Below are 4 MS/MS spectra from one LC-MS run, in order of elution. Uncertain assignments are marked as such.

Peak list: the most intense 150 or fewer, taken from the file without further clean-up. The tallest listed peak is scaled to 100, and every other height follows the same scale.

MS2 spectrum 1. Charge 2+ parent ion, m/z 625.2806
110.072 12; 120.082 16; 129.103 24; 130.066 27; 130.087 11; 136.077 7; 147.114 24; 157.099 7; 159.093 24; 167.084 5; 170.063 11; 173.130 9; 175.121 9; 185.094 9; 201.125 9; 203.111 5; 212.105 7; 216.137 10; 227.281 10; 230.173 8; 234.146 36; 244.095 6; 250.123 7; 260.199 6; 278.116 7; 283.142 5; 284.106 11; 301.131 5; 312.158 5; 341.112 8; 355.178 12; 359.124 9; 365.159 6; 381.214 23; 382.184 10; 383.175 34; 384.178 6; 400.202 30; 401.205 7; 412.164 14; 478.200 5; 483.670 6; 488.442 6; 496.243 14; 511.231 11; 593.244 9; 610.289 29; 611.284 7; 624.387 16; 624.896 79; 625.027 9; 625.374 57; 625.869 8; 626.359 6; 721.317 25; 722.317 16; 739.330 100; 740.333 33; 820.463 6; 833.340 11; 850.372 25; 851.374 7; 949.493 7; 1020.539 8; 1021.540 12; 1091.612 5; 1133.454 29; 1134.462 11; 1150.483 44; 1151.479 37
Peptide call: VD[Dehydrated]WQENDFSK [85%]
Monoisotopic mass: 1248.5411 Da | Mass error: +4.4 ppm | Protein: Acetyl-CoA carboxylase 1 (ACACA, Q13085)
Fragment matches: 147.11 = y1 | 234.15 = y2 | 381.21 = y3 | 496.24 = y4 | 610.29 = y5 | 739.33 = y6 | 1150.48 = y9 | 383.18 = b3 | 511.23 = b4 | 129.10 = y1-H2O | 130.09 = y1-NH3 | 216.14 = y2-H2O | 721.32 = y6-H2O | 850.37 = y7-NH3 | 1133.45 = y9-NH3 | 365.16 = b3-H2O | 355.18 = a3 | 244.10 = internal EN | 284.11 = internal D[Dehydrated]W | 341.11 = internal END-H2O | 359.12 = internal END | 412.16 = internal D[Dehydrated]WQ | 120.08 = imm F | 159.09 = imm W | 384.18 = b3 isotope | 722.32 = y6-H2O isotope | 740.33 = y6 isotope | 851.37 = y7-NH3 isotope | 1134.46 = y9-NH3 isotope | 1151.48 = y9 isotope

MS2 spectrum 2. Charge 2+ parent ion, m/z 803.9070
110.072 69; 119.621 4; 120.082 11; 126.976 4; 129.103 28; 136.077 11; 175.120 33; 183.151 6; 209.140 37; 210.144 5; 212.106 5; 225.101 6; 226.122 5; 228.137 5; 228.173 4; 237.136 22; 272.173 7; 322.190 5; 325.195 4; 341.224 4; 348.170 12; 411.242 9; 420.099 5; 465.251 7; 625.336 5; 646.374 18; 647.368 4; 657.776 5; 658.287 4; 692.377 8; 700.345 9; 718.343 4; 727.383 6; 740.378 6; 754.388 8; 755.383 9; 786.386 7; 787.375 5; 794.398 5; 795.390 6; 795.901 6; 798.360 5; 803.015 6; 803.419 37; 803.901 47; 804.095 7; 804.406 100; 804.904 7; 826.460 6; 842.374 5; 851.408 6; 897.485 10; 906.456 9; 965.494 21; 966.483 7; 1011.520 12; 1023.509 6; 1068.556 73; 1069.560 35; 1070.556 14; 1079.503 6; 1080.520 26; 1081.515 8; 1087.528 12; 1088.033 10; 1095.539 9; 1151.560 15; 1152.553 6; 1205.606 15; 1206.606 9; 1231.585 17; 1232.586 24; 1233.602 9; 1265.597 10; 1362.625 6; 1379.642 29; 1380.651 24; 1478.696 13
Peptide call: KVNNADD[Carbamidomethyl]FPNLFR [70%]
Fragment matches: 175.12 = y1 | 322.19 = y2 | 646.37 = y5 | 965.49 = y7 | 1080.52 = y8 | 1151.56 = y9 | 1265.60 = y10 | 1379.64 = y11 | 1478.70 = y12 | 228.17 = b2 | 1362.63 = y11-NH3 | 325.20 = b3-NH3 | 795.39 = precursor-NH3++ | 120.08 = imm F | 1081.52 = y8 isotope | 1380.65 = y11 isotope

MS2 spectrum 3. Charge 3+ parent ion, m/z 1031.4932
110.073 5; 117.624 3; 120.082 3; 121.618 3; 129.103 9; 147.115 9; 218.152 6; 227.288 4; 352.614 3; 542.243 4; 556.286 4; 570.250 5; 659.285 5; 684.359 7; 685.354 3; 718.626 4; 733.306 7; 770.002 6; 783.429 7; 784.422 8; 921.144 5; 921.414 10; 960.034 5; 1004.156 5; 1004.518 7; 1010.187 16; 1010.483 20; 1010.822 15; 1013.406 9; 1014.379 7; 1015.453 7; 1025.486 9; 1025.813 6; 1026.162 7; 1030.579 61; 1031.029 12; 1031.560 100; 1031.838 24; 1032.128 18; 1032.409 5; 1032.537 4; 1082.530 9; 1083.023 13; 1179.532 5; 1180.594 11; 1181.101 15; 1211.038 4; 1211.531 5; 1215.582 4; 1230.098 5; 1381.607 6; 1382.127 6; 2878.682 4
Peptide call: M[Oxidation]ADHYVPVPGGPNNNNYANVELILDIAK with a calcium ion in place of two protons (+37.947 Da) (unlocalised) [30%] / MADH[Oxidation]YVPVPGGPNNNNYANVELILDIAK with a calcium ion in place of two protons (+37.947 Da); the site is not settled [10%]
These differ only in where the modification sits.
Fragment matches for the leading candidate: 147.12 = y1 | 218.15 = y2 | 1082.53 = y20++ | 1180.59 = y22++ | 1230.10 = y23++ | 733.31 = b6 | 542.24 = b10++ | 1211.04 = b22++ | 1381.61 = b25++ | 129.10 = y1-H2O | 1025.49 = precursor-H2O+++ | 110.07 = imm H | 1025.81 = precursor-H2O+++ isotope | 1083.02 = y20++ isotope | 1181.10 = y22++ isotope | 1211.53 = b22++ isotope

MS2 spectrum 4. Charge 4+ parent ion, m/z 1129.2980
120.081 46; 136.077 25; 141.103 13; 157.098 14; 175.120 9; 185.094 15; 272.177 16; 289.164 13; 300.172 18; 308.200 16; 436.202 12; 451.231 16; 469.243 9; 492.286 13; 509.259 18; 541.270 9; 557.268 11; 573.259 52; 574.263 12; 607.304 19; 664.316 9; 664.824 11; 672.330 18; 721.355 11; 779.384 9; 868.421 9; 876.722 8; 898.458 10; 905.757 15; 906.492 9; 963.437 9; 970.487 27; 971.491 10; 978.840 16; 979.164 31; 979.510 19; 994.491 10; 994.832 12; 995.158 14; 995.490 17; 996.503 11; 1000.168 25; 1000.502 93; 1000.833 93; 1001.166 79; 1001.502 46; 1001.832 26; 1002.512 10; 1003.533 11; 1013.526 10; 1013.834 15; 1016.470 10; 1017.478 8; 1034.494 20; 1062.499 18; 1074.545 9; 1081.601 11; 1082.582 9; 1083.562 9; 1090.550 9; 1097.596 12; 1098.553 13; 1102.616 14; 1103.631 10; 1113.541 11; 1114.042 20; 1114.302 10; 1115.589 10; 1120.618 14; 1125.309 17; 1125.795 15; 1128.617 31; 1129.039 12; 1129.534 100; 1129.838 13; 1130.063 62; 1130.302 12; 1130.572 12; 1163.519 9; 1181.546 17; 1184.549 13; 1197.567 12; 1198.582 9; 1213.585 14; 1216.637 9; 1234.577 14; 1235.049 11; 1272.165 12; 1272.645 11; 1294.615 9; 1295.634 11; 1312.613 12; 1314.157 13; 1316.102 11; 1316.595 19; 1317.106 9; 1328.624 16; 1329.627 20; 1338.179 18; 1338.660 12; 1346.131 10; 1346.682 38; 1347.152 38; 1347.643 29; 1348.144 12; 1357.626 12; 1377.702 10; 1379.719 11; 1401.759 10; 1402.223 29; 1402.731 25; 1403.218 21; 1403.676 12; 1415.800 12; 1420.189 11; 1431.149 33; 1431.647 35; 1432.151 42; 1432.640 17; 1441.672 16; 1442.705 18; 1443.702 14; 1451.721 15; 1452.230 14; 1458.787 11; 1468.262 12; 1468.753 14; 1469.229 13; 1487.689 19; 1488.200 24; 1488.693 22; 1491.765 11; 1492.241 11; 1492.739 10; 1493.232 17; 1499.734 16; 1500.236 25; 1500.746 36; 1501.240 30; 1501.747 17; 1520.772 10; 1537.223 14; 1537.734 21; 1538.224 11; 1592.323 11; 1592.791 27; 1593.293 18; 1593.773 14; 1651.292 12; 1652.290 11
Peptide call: none found

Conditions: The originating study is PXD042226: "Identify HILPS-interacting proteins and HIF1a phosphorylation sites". The sample comes from Homo sapiens. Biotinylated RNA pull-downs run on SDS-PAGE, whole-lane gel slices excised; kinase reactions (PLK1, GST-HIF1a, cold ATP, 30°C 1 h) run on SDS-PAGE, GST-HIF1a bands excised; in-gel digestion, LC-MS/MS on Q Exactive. Conditions of this sample: material: RNA pull-down eluate; treatment: bait: biotinylated antisense HILPS RNA (control). The protease here was trypsin. The instrument in this experiment was Q Exactive; ions were fragmented by HCD.